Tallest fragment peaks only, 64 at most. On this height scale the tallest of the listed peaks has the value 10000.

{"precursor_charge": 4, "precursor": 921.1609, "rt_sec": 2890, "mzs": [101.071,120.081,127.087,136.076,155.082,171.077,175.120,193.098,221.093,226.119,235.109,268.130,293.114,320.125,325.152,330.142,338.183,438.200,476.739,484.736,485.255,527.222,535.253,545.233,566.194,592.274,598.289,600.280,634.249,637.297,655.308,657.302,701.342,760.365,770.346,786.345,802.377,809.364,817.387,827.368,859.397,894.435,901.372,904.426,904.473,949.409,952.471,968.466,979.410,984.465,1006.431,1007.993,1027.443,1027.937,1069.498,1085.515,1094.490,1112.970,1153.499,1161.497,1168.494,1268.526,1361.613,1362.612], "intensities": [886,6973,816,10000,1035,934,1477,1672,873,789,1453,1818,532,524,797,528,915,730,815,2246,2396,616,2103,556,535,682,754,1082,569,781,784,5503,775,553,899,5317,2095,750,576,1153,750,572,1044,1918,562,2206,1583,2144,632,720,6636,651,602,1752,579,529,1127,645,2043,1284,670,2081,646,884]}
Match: GSQGSQGPAGPP[Oxidation]GP[Oxidation]PGPP[Oxidation]GPP[Oxidation]GPSGGGYDFGYEGDFYR
Match probability: 15%
Competing matches: GSQGSQGPAGP[Oxidation]PGPP[Oxidation]GPP[Oxidation]GPP[Oxidation]GPSGGGYDFGYEGDFYR (prob. 15%); another sequence or form (prob. 70%)
Neutral mass: 3680.614 Da
Assignments (first sequence): 136.076 Imm-Y, 120.081 Imm-F, 1006.431 y8, 657.302 y5, 786.345 y6, 485.255 y3, 949.409 y7, 535.253 PP[Oxidation]GP[Oxidation]PG internal, 1268.526 y10, 1153.499 y9, 268.130 GPP[Oxidation] internal, 193.098 GY-CO internal, 175.120 y1, 827.368 b10, 1094.490 b13, 600.280 y4, 155.082 GP internal, 171.077 P[Oxidation]G internal, 338.183 y2, 770.346 b9, 101.071 Imm-Q, 1362.612 b16 isotope, 221.093 GY internal, 127.087 GP-CO internal, 325.152 GPP[Oxidation]G internal, 226.119 GPA internal, 809.364 b10-H2O, 438.200 P[Oxidation]GP[Oxidation]PG internal, 1361.613 b16, 527.222 b6-H2O, 1027.443 y19 2+, 545.233 b6, 293.114 YE internal, 330.142 b4, 320.125 DFG internal

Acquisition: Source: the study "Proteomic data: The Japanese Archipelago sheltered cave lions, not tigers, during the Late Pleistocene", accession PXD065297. Recorded for this sample: organism: Panthera tigris; material: bone; setting: modern museum specimen; extract: ammonium bicarbonate extraction, trypsin digestion. Cleaved with trypsin. The instrument was Orbitrap Exploris 480, and the fragmentation method was HCD.